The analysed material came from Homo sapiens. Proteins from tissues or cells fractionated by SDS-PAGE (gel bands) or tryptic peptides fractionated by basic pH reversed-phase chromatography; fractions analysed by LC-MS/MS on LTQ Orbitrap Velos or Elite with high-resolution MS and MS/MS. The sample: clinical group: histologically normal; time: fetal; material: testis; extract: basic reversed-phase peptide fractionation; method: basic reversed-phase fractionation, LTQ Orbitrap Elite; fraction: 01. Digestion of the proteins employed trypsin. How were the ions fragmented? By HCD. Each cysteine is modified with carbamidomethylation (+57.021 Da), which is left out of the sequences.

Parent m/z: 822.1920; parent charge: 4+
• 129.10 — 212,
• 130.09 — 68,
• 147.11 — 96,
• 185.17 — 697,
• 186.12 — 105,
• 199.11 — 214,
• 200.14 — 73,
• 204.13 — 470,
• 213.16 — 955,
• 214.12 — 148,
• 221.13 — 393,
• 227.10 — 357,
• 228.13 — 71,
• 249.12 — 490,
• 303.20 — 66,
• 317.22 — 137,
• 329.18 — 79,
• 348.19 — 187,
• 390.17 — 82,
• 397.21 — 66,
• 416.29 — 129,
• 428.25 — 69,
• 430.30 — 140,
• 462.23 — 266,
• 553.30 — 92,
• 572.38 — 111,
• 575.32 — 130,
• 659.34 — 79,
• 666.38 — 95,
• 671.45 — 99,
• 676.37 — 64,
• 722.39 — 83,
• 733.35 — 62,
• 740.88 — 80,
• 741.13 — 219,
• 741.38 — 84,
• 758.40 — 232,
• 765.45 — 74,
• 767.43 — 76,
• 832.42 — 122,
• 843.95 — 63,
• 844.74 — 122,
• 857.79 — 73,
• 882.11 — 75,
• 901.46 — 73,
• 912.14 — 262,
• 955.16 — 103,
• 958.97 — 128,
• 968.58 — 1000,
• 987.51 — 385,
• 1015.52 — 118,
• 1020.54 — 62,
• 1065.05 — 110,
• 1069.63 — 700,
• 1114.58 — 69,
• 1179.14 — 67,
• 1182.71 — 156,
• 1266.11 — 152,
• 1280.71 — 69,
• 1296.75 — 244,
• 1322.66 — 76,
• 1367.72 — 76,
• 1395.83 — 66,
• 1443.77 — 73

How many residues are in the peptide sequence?
Residues: 29.

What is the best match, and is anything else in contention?
VLLPEYGGTKVVLDDKDYFLFRDGDILGK, 99%

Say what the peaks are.
* 213.16 = b2
* 185.17 = a2
* 204.13 = y2
* 987.51 = y26+++
* 912.14 = y24+++
* 741.13 = y26++++ M+1
* 129.10 = y1-H2O
* 430.30 = y4
* 317.22 = y3
* 958.97 = y16++
* 1015.52 = y17++
* 1065.05 = y18++
* 186.12 = y2-H2O
* 955.16 = y25+++
* 147.11 = y1
* 741.38 = y26++++ M+2
* 722.39 = y12++
* 390.17 = int. PEY
* 740.88 = y26++++
* 1367.72 = y24++
* 1443.77 = y12
* 857.79 = y23+++
* 901.46 = y15++
* 1114.58 = y19++
* 1280.71 = y11
* 130.09 = y1-NH3
* 843.95 = y14++
* 1020.54 = y9